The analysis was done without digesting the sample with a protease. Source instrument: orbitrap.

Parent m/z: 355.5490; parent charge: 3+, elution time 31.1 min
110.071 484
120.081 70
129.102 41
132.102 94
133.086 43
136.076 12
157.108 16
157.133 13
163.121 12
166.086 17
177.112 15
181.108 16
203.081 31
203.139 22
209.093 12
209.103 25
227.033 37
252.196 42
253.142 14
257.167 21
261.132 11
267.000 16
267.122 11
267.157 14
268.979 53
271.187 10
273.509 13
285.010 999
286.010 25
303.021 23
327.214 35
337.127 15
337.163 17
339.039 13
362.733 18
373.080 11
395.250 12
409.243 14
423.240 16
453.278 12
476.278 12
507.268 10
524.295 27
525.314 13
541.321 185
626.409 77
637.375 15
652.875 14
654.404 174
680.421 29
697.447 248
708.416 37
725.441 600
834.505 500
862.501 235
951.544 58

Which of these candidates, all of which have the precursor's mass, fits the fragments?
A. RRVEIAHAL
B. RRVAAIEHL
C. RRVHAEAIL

Answer: A

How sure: very high
Identified fragments: y1 = 132.102, y2 = 203.139, b2²⁺ = 157.108, b4 = 541.321, b5 = 654.404, b6 = 725.441, b7 = 862.501, b3-NH3 = 395.250, b4-NH3 = 524.295, b5-NH3 = 637.375, b6-NH3 = 708.416, b7-NH3²⁺ = 423.240, a5 = 626.409, a6 = 697.447, a7 = 834.505, int AH-CO = 181.108, int AH = 209.103, imm(H) = 110.071